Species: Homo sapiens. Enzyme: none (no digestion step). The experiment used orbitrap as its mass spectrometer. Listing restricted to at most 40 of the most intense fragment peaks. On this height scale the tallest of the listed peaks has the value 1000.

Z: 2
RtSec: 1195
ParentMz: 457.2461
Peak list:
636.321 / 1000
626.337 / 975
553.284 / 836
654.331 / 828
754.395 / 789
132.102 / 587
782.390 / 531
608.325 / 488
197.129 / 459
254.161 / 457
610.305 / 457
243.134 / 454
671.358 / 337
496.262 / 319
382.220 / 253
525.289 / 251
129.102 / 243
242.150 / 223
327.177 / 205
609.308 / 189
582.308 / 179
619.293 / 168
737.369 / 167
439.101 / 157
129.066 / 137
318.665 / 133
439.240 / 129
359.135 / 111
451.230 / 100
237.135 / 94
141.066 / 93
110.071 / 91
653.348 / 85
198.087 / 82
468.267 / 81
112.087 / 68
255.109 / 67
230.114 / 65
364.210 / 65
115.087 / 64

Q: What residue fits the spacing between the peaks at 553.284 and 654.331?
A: The residue mass of threonine (T) is 101.048, which matches the gap of 101.047.

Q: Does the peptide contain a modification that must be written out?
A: No, none.

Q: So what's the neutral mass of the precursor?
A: (m/z − 1.00728) × 2 = 912.478 Da.

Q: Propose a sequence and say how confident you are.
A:
1. RPQGGGTQL	very high

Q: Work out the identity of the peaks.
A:
imm. R-NH3	112.087
y1+	132.102
int. TQ	230.114
b2-NH3+	237.135
y2-H2O+	242.150
y2-NH3+	243.134
b2+	254.161
b7-H2O++	318.665
b3-H2O+	364.210
b3+	382.220
b4+	439.240
a5+	468.267
b5+	496.262
a6+	525.289
b6+	553.284
a7+	626.337
b7-H2O+	636.321
b7+	654.331
a8+	754.395
b8+	782.390